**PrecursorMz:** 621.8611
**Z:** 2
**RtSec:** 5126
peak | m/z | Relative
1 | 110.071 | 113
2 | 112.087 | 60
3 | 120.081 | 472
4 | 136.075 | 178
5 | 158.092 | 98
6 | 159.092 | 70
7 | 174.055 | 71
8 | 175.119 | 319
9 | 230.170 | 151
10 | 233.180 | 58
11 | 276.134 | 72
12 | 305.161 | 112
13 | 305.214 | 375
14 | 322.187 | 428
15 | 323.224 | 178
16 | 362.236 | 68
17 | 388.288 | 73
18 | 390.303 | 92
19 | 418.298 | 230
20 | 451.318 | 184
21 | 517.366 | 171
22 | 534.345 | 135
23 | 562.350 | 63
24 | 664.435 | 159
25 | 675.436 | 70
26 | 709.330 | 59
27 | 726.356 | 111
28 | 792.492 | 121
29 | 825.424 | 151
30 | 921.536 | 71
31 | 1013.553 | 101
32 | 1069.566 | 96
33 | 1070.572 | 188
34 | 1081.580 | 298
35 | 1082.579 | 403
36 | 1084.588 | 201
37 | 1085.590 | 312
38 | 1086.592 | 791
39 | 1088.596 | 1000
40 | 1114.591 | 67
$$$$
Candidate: (tmtpro)-IVFQEFR
Probability: 0.99
Theoretical neutral mass: 1241.7093 Da
Mass error: -1.3 ppm
Backbone bonds with an ion: 6 of 6
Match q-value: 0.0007
Precursor neutral mass: 1241.708 Da
Residues whose order the peaks leave open: none
Ion assignments: immonium F (120.081), y2 (322.187), intact tag (305.214), y1 (175.119), b1 (418.298), b2 (517.366), b3 (664.435), y6 (825.424), b4 (792.492), y2-17 (305.161), y5 (726.356), y1-17 (158.092), a1 (390.303), b5 (921.536), immonium R-17 (112.087), y5-17 (709.330)

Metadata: Source organism: Homo sapiens. Cleaved with trypsin. Spectra were recorded on Orbitrap Exploris 480 using HCD fragmentation.